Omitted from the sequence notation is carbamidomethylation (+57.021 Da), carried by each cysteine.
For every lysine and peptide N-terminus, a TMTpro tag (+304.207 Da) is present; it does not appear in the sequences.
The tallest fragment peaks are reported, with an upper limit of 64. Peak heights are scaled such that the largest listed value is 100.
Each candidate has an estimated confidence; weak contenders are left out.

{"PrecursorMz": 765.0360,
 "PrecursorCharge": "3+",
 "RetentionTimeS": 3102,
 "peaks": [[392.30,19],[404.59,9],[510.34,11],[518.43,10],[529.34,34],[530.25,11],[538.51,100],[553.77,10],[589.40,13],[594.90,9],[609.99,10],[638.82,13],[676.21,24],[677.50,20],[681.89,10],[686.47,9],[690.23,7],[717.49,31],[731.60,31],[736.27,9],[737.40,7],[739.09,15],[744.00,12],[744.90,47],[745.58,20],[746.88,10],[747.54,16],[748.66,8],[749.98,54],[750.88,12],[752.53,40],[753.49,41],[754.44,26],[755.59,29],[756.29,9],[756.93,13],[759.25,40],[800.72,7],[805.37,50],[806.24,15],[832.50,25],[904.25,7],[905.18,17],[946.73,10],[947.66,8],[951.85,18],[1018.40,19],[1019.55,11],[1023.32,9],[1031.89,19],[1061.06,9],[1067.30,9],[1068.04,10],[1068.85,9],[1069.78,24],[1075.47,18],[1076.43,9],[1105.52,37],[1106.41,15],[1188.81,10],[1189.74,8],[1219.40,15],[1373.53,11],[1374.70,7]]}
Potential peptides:
#1 VNAQDNELSNVEFHCGR (very strong, 99%)
PTMs: only the fixed ones | Monoisotopic mass: 2292.0878 Da | Precursor error: -0.7 ppm | Share of listed intensity explained: 56% | Cleavages seen: 13 of 16 | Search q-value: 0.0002 | Protein match: tRNA (uracil-5-)-methyltransferase homolog A (TRMT2A, Q8IZ69) | Taxon: Homo sapiens | Neutral mass: 2292.086 Da
Marked peaks:
y3	392.30
y4	529.34
y5	676.21
y6	805.37
y7	904.25
y8	1018.40
y9	1105.52
y10(2+)	609.99
y12(2+)	731.60
b2	518.43
b3	589.40
b4	717.49
b5	832.50
b7	1075.47
b7(2+)	538.51
b8	1188.81
b8(2+)	594.90
b9(2+)	638.82
b11(2+)	744.90
b14(2+)	951.85
b15(2+)	1031.89
b10-H2O(2+)	686.47
b12-H2O(2+)	800.72
precursor-H2O(3+)	759.25
y4 isotope	530.25
y6 isotope	806.24
y8 isotope	1019.55
b7 isotope	1076.43
y9 isotope	1106.41
b8 isotope	1189.74

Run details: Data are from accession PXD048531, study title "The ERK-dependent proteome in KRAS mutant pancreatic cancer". In terms of species, the sample is from Homo sapiens. Experimental condition: material: cultured cells; health: pancreatic ductal adenocarcinoma (KRAS mutant); extract: total peptides (global proteome); multiplexed conditions: SCH772984 1 uM vs vehicle (DMSO), 1 h and 24 h; fraction: 8. Proteolytic enzyme: trypsin. Fragmentation: CID; instrument: Orbitrap Fusion Lumos. Expect fragment mass errors of up to 0.5 m/z.